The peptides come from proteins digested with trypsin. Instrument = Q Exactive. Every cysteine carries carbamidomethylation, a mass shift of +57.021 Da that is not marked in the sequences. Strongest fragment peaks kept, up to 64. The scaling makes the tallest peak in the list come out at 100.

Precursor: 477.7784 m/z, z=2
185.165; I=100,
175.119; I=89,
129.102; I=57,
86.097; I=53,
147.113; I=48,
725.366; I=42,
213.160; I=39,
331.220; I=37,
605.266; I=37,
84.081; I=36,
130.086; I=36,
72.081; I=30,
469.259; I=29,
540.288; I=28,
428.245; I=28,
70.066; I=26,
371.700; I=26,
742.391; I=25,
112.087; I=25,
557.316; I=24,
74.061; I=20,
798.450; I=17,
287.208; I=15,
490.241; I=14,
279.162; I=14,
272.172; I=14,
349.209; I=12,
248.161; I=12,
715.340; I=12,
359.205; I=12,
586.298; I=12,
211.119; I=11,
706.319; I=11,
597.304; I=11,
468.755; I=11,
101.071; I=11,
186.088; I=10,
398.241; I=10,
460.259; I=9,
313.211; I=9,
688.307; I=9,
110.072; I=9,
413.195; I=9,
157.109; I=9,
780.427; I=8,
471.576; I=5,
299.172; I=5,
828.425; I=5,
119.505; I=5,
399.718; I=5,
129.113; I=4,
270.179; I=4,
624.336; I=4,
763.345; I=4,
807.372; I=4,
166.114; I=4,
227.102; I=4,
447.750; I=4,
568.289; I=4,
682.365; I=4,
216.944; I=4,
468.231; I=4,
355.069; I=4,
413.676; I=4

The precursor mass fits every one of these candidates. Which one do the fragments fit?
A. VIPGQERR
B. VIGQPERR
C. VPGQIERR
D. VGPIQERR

Option B.

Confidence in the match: 0.99
Peak assignments: {"immonium P": 70.066, "immonium V": 72.081, "immonium L/I": 86.097, "immonium Q": 101.071, "immonium R-NH3": 112.087, "immonium R": 129.113, "y1-H2O": 157.109, "y1": 175.119, "a2": 185.165, "internal GQ": 186.088, "b2": 213.160, "internal PE": 227.102, "b3": 270.179, "y4++": 279.162, "internal IGQ": 299.172, "y2-H2O": 313.211, "y2": 331.220, "y6++": 371.700, "b4": 398.241, "y7++": 428.245, "y3": 460.259, "p-NH3++": 469.259, "y4-NH3": 540.288, "y4": 557.316, "b6": 624.336, "y6-NH3": 725.366, "y6": 742.391, "b7": 780.427}